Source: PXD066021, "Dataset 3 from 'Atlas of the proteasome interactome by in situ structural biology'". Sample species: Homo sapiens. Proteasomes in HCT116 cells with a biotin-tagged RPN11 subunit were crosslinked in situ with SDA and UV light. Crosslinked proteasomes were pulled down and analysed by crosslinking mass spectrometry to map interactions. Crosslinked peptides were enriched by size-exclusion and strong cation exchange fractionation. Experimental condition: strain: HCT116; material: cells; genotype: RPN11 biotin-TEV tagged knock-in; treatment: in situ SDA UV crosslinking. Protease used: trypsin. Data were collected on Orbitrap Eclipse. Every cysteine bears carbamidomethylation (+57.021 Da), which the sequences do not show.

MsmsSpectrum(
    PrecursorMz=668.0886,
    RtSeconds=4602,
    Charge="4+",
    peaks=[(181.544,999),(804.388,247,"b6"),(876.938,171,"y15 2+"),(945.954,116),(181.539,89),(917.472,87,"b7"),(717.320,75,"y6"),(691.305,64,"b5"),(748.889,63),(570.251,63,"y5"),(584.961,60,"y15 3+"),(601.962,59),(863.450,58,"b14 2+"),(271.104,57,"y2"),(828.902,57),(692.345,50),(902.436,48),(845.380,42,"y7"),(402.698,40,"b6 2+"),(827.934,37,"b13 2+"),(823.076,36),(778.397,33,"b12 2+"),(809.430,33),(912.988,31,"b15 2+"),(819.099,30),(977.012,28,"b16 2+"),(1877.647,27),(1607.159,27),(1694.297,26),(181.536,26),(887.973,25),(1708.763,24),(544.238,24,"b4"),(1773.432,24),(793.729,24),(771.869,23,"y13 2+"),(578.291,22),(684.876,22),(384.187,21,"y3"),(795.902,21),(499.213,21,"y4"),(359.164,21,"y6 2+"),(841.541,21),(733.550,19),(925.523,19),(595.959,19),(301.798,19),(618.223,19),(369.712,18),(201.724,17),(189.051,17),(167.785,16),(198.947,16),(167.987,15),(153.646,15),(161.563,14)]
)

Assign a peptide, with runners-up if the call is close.
EREEFLIPIYHQVAVQFADLHD
Estimated confidence: firm